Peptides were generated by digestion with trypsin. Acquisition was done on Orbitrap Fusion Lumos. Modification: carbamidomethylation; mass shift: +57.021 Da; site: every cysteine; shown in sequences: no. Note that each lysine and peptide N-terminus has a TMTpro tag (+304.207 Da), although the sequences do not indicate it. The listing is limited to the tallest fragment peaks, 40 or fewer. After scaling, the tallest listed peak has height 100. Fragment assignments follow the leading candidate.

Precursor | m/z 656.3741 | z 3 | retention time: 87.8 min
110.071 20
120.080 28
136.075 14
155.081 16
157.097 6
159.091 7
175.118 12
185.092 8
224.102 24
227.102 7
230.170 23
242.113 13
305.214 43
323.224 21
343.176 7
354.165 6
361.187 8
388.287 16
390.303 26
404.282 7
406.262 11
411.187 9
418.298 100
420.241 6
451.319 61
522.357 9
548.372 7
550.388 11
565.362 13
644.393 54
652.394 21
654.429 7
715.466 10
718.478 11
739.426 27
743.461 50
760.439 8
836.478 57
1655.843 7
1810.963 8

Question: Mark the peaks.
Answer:
b1: 418.298
y1: 451.319
y5: 836.478
b3: 644.393
b4: 743.461
tag ion: 305.214
immonium F: 120.080
y4: 739.426
a1: 390.303
int(PGS-H2O): 224.102
y3: 652.394
int(PG): 155.081
y2: 565.362
int(PGS): 242.113
a4: 715.466
int(PS): 185.092
int(PE): 227.102
int(PS-CO): 157.097

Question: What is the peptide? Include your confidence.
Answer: {"IPEVPGSFPSSNK": "very strong"}

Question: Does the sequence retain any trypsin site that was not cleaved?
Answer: No missed sites.

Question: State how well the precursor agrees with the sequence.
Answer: A theoretical m/z of 656.3746 puts the error at -0.8 ppm.

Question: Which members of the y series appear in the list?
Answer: y1, y2, y3, y4 and y5.